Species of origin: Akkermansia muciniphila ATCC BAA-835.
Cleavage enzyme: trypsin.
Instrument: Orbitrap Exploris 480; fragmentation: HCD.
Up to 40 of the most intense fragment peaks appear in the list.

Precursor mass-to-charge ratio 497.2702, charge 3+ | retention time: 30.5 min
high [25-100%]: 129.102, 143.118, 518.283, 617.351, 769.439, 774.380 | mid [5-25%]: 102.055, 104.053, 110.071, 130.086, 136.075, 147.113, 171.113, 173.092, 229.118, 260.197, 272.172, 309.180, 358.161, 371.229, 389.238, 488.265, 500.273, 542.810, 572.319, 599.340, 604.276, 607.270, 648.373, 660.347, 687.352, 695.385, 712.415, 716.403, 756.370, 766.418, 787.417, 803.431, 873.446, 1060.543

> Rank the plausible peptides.
GIMKAADSVVEELK [99%]

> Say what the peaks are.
[(147.11, "y1"), (260.20, "y2"), (389.24, "y3"), (518.28, "y4"), (617.35, "y5"), (309.18, "y5^2+"), (1060.54, "y10"), (660.35, "y12^2+"), (171.11, "b2"), (572.32, "b6"), (687.35, "b7"), (774.38, "b8"), (873.45, "b9"), (129.10, "y1-H2O"), (130.09, "y1-NH3"), (371.23, "y3-H2O"), (500.27, "y4-H2O"), (599.34, "y5-H2O"), (756.37, "b8-H2O"), (143.12, "a2"), (229.12, "int(VE)"), (358.16, "int(VEE)"), (102.06, "immonium E"), (104.05, "immonium M")]

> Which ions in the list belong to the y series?
y1, y2, y3, y4, y5, y10 and y12.

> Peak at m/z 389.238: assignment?
The signal at m/z 389.238 is annotated y3: the last 3 residues (ELK), charge 1+.